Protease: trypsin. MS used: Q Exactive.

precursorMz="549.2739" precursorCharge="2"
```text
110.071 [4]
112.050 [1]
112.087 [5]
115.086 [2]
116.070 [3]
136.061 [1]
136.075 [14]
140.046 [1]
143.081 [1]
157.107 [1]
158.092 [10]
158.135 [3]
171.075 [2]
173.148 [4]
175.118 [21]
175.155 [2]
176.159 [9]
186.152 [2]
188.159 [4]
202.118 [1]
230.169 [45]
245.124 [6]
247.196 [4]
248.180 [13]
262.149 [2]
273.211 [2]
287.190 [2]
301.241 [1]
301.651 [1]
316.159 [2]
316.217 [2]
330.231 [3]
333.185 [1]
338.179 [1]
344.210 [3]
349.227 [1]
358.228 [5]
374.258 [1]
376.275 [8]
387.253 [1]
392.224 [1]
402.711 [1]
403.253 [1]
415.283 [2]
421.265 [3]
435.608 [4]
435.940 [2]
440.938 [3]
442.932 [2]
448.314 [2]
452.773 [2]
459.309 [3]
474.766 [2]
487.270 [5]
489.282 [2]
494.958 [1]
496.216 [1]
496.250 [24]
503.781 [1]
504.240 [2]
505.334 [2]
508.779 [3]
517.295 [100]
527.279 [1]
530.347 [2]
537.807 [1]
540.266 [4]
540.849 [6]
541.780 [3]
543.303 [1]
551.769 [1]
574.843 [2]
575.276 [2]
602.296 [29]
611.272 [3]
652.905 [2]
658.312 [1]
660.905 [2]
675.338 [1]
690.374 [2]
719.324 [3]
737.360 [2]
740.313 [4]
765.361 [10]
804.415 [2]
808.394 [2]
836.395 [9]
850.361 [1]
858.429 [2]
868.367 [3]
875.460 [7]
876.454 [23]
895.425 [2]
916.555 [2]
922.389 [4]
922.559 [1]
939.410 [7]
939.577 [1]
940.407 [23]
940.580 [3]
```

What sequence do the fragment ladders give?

The neutral mass of the precursor (m/z 549.2739, 2+) is 1096.533 Da.

From the C-terminus, the y series, with water plus one proton (19.018) as its origin:
y1 175.118: +156.100 = R
y2 262.149: +87.031 = S
y3 333.185: +71.036 = A
y4 496.250: +163.065 = Y
y5 611.272: +115.022 = D
y6 740.313: +129.041 = E
Step from the final y ion to the whole peptide (MH+): 357.23 = Q with the terminal +229.16

b series, N-terminal end first, starting from the mass of a proton (1.007):
b1 358.228: +357.221 = Q with the terminal +229.16
b2 487.270: +129.042 = E
b3 602.296: +115.026 = D
b4 765.361: +163.065 = Y
b5 836.395: +71.034 = A
From: last b ion; to: whole peptide (MH+ - H2O); difference: 243.13 = maybe R + S; order not shown

The matched peptide is [TMT6plex]-QEDYASR, calculated mass 1096.535 Da.

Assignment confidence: near certain
Explained peaks: Imm-R-NH3 112.087; Imm-Y 136.075; y1-H2O 157.107; y1-NH3 158.092; y1 175.118; whole tag 230.169; y2-NH3 245.124; y2 262.149; y3-NH3 316.159; a1 330.231; y3 333.185; b1 358.228; b2 487.270; y4 496.250; prec-H2O 2+ 540.266; b3 602.296; y5 611.272; a4 737.360; y6 740.313; b4 765.361; b5 836.395